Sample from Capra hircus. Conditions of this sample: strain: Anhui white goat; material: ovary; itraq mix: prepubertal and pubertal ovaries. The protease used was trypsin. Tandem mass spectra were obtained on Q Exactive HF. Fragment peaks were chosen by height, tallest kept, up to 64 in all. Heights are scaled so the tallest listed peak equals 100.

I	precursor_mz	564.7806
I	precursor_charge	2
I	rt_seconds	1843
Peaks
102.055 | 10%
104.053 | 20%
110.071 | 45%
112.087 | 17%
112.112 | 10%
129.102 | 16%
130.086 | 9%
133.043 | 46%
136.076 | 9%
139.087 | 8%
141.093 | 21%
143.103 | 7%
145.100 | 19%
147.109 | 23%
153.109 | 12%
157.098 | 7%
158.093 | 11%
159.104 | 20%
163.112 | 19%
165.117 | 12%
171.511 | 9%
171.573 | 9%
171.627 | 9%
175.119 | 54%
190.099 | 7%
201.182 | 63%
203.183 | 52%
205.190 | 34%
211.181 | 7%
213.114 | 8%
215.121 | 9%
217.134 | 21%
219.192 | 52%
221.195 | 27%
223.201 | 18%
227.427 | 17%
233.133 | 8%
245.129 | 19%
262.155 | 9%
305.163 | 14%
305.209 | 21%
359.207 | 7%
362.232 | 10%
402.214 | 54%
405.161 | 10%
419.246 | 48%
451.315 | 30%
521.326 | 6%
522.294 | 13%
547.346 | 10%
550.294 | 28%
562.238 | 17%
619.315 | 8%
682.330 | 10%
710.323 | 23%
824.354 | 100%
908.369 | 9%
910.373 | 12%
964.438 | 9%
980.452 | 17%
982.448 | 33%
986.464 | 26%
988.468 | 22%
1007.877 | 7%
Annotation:
175.119	y1
362.232	b1
550.294	b3
710.323	b4
158.093	y1-NH3
305.163	y2-NH3
402.214	y3-NH3
562.238	y4-NH3
522.294	a3
682.330	a4
405.161	int. C(+57.02)PF
104.053	immonium M
112.087	immonium R-NH3
133.043	immonium C(cam)
305.209	whole tag
Peptide matches:
* (+304.21)-GGMC(+57.02)PFR (confidence 90%)
PTMs: an iTRAQ 8-plex tag on the N-terminus and carbamidomethylation on C4 | Molecular formula: C41[13C]7H77N14[15N]O12S2 | Explained intensity: 26% | Bond coverage: 4 of 6 | Species: Capra hircus | Measured neutral mass: 1127.547 Da | Order not shown by the fragments: G2-M3, P5-F6